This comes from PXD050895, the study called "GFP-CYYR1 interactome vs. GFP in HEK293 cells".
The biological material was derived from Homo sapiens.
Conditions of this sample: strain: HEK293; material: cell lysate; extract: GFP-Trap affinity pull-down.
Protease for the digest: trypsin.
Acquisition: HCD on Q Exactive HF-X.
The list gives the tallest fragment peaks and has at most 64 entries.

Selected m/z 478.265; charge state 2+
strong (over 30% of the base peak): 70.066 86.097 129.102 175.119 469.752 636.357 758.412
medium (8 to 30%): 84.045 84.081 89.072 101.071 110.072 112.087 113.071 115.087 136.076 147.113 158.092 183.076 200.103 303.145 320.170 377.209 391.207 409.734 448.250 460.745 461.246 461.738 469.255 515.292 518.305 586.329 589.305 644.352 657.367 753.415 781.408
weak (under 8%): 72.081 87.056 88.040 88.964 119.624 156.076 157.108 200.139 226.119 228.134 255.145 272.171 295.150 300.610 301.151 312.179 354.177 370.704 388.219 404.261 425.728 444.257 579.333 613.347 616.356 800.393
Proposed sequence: RYGFTRR, probability 0.65; or something unlisted, probability 0.35
Measured neutral mass: 954.515 Da
Interpreted peaks: 112.09 (immonium R-NH3); 136.08 (immonium Y); 157.11 (y1-H2O); 158.09 (y1-NH3); 175.12 (y1); 303.15 (b2-NH3); 320.17 (b2); 391.21 (b6^2+); 469.26 (precursor-H2O^2+); 469.75 (precursor-NH3^2+); 579.33 (y4); 636.36 (y5); 753.42 (a6); 781.41 (b6)